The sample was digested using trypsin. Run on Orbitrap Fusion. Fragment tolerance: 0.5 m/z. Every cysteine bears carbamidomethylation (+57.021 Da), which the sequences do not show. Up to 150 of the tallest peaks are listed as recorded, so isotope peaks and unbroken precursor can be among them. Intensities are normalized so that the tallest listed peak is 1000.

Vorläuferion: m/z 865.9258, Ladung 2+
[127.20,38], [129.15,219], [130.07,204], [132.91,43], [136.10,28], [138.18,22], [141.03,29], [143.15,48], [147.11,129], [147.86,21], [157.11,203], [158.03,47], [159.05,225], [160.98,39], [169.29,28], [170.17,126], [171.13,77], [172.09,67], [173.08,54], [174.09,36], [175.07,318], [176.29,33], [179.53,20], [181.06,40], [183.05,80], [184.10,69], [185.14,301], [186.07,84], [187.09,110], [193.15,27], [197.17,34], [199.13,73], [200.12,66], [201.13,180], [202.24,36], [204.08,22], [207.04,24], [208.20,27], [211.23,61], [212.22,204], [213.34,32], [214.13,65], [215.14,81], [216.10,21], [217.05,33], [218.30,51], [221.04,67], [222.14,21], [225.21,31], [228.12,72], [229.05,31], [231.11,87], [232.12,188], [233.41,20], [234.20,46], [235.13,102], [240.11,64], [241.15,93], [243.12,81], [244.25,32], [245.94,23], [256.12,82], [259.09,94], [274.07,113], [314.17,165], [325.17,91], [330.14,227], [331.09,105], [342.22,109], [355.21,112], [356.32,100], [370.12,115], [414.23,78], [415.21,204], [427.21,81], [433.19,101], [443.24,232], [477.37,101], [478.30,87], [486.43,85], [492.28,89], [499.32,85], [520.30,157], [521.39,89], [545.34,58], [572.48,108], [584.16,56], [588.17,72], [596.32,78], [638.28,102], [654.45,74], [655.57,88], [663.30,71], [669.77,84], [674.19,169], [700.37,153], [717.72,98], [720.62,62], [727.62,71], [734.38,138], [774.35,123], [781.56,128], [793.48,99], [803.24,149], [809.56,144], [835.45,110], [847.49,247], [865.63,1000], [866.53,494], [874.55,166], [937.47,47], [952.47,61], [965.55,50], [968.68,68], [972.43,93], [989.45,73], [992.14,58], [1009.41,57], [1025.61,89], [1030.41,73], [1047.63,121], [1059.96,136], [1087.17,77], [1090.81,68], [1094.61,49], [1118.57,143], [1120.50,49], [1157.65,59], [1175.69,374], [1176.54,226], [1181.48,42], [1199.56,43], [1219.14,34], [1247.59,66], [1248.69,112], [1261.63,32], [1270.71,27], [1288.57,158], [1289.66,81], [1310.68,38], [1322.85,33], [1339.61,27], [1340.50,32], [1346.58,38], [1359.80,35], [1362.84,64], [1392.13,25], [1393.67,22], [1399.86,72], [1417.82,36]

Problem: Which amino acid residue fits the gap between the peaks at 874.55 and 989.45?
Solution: Difference 114.90, in line with aspartate (D) (residue mass 115.03).

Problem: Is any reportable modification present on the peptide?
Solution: No.

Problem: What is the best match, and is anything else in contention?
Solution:
  LAEELGEDAEERLEK	99%

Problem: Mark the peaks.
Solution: y1-H2O at 129.15, y1 at 147.11, a2 at 157.11, b2 at 185.14, y2-NH3 at 259.09, b3 at 314.17, b4 at 443.24, y4 at 545.34, y5 at 674.19, y13(2+) at 774.35, y6 at 803.24, y14(2+) at 809.56, y7 at 874.55, y8 at 989.45, y9 at 1118.57, y10 at 1175.69, y10+i at 1176.54, y11-H2O at 1270.71, y11 at 1288.57, y11+i at 1289.66, y12 at 1417.82

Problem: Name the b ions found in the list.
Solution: b2, b3 and b4.

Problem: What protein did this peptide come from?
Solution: Protein translocase subunit SecA 2 (secA2, A0QYG9), residues 657 to 671.

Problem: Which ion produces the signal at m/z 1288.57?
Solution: The peak at m/z 1288.57 belongs to y11, i.e. the last 11 residues (LGEDAEERLEK), charge 1+.